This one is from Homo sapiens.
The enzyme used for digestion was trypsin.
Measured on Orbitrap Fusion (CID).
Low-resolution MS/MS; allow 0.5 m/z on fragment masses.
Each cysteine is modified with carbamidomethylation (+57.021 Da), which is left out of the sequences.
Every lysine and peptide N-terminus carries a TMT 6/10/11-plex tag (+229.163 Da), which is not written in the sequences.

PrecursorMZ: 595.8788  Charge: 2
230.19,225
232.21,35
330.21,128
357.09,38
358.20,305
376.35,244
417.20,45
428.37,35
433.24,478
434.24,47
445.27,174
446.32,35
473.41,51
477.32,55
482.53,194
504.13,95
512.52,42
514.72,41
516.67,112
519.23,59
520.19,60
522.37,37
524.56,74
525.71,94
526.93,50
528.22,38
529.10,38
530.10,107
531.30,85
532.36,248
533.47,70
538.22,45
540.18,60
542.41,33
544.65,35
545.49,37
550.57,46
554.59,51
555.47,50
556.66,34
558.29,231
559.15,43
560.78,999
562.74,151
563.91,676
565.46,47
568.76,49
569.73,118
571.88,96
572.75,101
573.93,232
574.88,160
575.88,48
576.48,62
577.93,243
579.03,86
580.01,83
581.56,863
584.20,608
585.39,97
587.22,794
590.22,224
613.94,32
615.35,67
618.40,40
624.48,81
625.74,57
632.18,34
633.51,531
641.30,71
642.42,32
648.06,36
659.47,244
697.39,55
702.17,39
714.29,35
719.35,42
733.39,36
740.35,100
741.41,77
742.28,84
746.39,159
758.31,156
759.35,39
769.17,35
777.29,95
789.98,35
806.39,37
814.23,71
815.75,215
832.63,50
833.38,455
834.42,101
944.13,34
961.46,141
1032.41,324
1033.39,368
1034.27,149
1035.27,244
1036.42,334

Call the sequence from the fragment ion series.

In neutral form, the 2+ precursor at m/z 595.8788 has a mass of 1189.743 Da.

y-ion series, C-terminus onward, starting at 19.018 (water plus a proton):
y1 376.35: +357.33 = K(+229.16)
y2 433.24: +56.89 = G
y3 532.36: +99.12 = V
y4 633.51: +101.15 = T
y5 746.39: +112.88 = L/I
y6 833.38: +86.99 = S
Last y ion to MH+: 357.37 = Q with the terminal +229.16

b series read N-terminus first; origin at a proton (1.007):
b1 358.20: +357.19 = Q with the terminal +229.16
b2 445.27: +87.07 = S
b3 558.29: +113.02 = L/I
b4 659.47: +101.18 = T
b5 758.31: +98.84 = V
The whole peptide (MH+ - H2O) lies 414.43 above the last b ion, matching a gap, perhaps G + K(+229.16)

The sequence assigned to this spectrum is QSLTVGK, and its computed mass is 1189.744 Da. The ladders do not distinguish L from I.

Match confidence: 0.99
Matched peaks: precursor-H2O^2 587.22, y4 633.51, y2 433.24, y6 833.38, b1 358.20, y3 532.36, y1 376.35, b4 659.47, b3 558.29, b2 445.27, y5 746.39, b5 758.31, a1 330.21, y6 M+1 834.42, b5-H2O 740.35, b4-H2O 641.30, y3 M+1 533.47, y4-H2O 615.35, y2 M+1 434.24, b3 M+1 559.15, b5 M+1 759.35, b2-NH3 428.37, b2 M+1 446.32